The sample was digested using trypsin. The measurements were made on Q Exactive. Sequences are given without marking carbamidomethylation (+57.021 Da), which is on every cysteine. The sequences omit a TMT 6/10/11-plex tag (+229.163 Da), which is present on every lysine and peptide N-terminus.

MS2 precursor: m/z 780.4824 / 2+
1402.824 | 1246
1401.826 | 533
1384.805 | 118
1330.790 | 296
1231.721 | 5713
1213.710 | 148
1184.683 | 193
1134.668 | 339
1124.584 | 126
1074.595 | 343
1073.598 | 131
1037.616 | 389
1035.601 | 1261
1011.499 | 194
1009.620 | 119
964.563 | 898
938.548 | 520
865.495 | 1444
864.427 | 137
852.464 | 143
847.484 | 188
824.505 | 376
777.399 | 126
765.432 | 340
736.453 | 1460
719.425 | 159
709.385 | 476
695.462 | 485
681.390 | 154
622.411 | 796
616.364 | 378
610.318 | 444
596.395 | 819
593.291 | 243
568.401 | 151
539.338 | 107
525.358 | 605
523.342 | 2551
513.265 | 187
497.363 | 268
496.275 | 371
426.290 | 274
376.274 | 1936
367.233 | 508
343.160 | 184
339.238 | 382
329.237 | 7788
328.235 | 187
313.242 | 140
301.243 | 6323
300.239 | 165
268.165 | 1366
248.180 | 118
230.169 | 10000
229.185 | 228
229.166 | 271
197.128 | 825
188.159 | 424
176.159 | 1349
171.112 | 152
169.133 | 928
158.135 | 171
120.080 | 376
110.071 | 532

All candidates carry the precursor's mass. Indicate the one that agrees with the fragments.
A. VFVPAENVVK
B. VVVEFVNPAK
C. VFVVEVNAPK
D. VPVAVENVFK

Best fit: D

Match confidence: very high
Fragment annotation:
- immonium F, 120.080
- internal-PV-CO, 169.133
- internal-VA, 171.112
- internal-PV, 197.128
- whole tag, 230.169
- internal-PVA, 268.165
- a1, 301.243
- b1, 329.237
- internal-VEN, 343.160
- internal-PVAV, 367.233
- y1, 376.274
- b2, 426.290
- internal-PVAVE, 496.275
- a3, 497.363
- y2, 523.342
- b3, 525.358
- a4, 568.401
- b4, 596.395
- internal-PVAVEN, 610.318
- y9²⁺, 616.364
- y3, 622.411
- b5, 695.462
- y4-NH3, 719.425
- y4, 736.453
- b6, 824.505
- y5-H2O, 847.484
- y5, 865.495
- b7, 938.548
- y6, 964.563
- a8, 1009.620
- y7, 1035.601
- b8, 1037.616
- y8, 1134.668
- b9, 1184.683
- y9-H2O, 1213.710
- y9, 1231.721